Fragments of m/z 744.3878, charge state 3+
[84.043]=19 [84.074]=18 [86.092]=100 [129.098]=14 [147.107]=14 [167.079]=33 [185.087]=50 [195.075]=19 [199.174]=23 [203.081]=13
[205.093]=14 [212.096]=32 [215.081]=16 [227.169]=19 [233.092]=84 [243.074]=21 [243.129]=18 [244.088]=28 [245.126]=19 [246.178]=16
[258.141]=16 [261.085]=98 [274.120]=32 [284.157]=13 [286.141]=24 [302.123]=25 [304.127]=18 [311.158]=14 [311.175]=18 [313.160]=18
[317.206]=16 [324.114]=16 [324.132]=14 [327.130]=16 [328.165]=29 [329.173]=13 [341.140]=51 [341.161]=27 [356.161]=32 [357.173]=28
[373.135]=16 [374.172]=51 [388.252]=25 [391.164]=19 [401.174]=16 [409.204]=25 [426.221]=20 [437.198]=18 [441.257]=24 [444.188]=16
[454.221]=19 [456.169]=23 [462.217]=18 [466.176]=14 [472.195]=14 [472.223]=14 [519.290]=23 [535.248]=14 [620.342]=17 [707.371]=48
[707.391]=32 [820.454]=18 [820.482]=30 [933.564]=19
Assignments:
- 84.043: E-H2O immonium
- 233.092: a2
- 243.074: b2-H2O
- 246.178: y2
- 261.085: b2
- 356.161: b3-H2O
- 374.172: b3
- 388.252: y4
- 519.290: y5
- 620.342: y6
- 707.371: y7
- 820.454: y8
Candidate sequences:
1. EMLIADGIDPNELLSTMAAVK | 90%
Molecular formula: C96H163N23O33S2; Precursor error: +8.5 ppm; Bond coverage: 8 of 20; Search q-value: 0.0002

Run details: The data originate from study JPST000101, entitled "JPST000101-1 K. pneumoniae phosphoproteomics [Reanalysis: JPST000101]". Biological source: Klebsiella pneumoniae. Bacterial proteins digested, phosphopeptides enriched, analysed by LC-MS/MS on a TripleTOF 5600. Enzyme used for proteolysis: trypsin. Tandem mass spectra were obtained on TripleTOF 5600.